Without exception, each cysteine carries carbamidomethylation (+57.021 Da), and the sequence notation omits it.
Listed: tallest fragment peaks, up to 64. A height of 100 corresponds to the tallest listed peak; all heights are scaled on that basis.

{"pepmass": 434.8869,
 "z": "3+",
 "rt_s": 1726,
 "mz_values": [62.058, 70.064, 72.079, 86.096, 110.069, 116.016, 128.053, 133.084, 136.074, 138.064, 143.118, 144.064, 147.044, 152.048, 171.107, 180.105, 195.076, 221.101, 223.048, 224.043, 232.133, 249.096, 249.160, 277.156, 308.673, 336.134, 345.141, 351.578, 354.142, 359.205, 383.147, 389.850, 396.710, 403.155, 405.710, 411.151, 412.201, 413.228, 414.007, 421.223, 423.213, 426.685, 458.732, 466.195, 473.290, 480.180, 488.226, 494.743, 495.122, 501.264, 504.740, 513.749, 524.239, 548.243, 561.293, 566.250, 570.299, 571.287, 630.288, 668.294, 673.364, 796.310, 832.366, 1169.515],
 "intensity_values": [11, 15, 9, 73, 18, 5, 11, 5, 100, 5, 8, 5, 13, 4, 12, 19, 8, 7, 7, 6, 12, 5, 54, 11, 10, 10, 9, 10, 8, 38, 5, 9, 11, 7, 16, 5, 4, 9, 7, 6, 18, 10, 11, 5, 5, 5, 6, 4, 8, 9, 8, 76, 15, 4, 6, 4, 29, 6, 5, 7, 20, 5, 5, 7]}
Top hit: YLSEHGSGLPSR
How sure: very strong, 99%
Other possibilities: n/a
Molecular formula: C56H87N17O19 | Precursor error: +1.9 ppm | Bond coverage: 6 of 11 | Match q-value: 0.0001 | Source protein: Transcriptional regulator (HFX_1482, I3R4N0) | Protein's organism: Haloferax mediterranei | Stretches of unproven order: S3-E4, S7-L9, P10-R12
Peak assignments: [(359.205, "y3"), (180.105, "y3 2+"), (308.673, "y6 2+"), (673.364, "y7"), (405.710, "y8 2+"), (513.749, "y10 2+"), (570.299, "y11 2+"), (277.156, "b2"), (630.288, "b5"), (396.710, "y8-H2O 2+"), (504.740, "y10-H2O 2+"), (561.293, "y11-H2O 2+"), (249.160, "a2"), (354.142, "internal SEH"), (70.064, "Imm-P"), (86.096, "Imm-L/I"), (110.069, "Imm-H"), (136.074, "Imm-Y")]

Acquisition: The analysed material came from Haloferax mediterranei ATCC 33500. Sample details: strain: R-4 (ATCC 33500); material: membrane fraction (detergent micelles); genotype: wild type; treatment: anaerobic with 50 mM nitrate (denitrifying); time: 6 days anaerobic incubation; medium: 20% salt water with 0.5% yeast extract; extract: Triton X-100 solubilised membrane proteins; method: reversed-phase peptide LC, positive ESI QTOF, Auto MS/MS. Peptides were generated by digestion with trypsin. MS2 fragmentation method: CID.